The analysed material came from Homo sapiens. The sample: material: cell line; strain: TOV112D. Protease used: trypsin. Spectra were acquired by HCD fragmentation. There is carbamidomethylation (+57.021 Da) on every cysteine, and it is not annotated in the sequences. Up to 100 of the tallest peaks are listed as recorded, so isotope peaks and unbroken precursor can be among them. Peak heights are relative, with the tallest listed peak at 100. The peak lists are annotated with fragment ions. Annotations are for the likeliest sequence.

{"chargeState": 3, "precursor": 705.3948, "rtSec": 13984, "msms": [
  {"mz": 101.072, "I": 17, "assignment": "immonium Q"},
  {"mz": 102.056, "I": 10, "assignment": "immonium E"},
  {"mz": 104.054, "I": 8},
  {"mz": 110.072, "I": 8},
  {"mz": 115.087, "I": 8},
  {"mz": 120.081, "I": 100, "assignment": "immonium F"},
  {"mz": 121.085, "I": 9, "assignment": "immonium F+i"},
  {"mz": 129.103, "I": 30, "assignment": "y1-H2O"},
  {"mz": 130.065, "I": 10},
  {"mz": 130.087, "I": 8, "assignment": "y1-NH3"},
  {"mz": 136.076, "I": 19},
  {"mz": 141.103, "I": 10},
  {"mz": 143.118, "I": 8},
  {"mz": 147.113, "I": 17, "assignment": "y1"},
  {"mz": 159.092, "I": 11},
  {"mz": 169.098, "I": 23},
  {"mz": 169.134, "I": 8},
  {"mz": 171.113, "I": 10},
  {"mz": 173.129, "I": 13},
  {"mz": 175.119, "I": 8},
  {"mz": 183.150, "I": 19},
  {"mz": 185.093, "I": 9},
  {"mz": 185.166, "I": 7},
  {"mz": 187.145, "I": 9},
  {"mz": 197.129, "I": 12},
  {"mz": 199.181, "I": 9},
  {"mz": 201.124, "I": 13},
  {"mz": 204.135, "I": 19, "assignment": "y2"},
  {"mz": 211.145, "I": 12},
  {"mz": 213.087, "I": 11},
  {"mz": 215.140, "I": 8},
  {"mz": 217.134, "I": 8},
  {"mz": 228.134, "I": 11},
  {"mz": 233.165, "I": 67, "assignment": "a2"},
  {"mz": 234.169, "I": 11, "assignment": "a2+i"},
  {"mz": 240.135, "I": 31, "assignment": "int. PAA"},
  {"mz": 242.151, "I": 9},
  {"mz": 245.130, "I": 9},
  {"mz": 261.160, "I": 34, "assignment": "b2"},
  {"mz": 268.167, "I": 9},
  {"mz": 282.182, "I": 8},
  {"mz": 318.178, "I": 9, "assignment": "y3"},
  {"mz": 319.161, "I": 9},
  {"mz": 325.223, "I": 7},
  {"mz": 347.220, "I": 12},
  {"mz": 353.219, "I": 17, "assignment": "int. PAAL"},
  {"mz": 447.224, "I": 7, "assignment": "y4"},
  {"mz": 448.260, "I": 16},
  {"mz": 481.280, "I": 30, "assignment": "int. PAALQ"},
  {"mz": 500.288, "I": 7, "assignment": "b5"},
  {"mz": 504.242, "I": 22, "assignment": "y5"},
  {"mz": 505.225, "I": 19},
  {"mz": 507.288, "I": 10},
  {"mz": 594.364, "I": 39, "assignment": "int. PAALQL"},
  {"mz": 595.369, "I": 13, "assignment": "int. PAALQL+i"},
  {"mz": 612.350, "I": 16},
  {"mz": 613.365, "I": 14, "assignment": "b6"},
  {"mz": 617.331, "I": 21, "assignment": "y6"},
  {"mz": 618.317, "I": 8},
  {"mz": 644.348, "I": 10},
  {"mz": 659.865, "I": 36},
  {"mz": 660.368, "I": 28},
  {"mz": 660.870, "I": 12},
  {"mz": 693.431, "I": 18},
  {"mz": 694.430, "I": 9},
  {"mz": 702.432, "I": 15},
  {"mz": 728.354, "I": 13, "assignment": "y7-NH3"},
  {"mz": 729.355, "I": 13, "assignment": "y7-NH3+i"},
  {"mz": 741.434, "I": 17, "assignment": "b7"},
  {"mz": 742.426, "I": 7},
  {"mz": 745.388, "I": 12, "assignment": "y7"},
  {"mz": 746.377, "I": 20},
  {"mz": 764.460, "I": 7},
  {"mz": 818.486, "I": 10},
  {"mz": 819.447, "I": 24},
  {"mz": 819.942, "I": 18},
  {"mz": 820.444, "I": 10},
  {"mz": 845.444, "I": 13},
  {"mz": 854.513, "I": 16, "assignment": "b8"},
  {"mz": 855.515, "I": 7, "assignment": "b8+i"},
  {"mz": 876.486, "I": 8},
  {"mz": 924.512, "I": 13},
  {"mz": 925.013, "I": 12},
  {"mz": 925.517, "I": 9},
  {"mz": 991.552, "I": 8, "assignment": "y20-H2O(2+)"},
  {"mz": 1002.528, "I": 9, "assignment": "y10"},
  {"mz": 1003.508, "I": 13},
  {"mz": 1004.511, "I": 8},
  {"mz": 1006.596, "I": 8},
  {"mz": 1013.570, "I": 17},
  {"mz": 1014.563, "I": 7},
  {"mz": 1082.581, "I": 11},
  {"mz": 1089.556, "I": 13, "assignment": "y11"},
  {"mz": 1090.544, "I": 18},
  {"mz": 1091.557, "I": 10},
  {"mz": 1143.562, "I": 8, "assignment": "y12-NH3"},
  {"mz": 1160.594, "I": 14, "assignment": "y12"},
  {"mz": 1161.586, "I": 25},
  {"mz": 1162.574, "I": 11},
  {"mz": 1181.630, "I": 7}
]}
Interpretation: IFPAALQLVASGTVQLGENGK as its M+1 isotope, 0.45; alternatively IFPAALQLVASGTVQ(+0.98)LGENGK, 0.25; alternatively IFPAALQLVASGTVQLGEN(+0.98)GK, 0.20
Protein: Trifunctional purine biosynthetic protein adenosine-3 (GART, P22102); Species: Homo sapiens; Precursor neutral mass: 2113.163 Da (M+1 peak)